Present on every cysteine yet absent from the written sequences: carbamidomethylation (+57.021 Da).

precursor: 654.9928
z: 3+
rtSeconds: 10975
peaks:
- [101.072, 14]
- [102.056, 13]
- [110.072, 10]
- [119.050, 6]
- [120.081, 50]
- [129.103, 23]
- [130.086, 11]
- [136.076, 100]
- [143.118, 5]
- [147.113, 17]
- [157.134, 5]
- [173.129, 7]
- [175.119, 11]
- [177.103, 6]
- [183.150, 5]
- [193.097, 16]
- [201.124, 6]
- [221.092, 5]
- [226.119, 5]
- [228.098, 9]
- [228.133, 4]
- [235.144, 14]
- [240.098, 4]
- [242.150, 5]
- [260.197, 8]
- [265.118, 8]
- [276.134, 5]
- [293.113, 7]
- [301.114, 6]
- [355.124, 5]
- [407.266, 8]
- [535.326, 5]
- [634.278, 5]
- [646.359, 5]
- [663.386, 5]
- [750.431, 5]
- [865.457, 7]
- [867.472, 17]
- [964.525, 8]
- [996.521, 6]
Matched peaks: Y immonium = 136.076, F immonium = 120.081, y1-H2O+ = 129.103, y7+ = 867.472, y1+ = 147.113, internal GY-CO = 193.097, a2+ = 235.144, Q immonium = 101.072, E immonium = 102.056, y1-NH3+ = 130.086, y2+ = 260.197, internal YE-CO = 265.118, y3+ = 407.266, internal YE = 293.113, internal QGD = 301.114, y8+ = 996.521, internal GY = 221.092, internal FQ = 276.134, y5-NH3+ = 646.359, internal AIG = 242.150, y4+ = 535.326, y5+ = 663.386, b6+ = 634.278, internal VQ = 228.133
What it could be: {"YVQGDAIGYEGFQQFLK": "confident"}
Modified residues: none
Calculated mass: 1961.9523 Da
Intensity explained: 78%
Protein: Diacylglycerol kinase alpha (DGKA, P23743)
Location: 42-58
Species: Homo sapiens
Residues the ladder does not order: Y1-A6, I7-Y9, G11-F12

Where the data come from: Origin (species): Homo sapiens. Sample conditions: material: peripheral blood mononuclear cells; treatment: inflammatory stimulation plus dexamethasone; extract: cytoplasmic proteins. Enzyme used for proteolysis: trypsin. Fragmentation: HCD.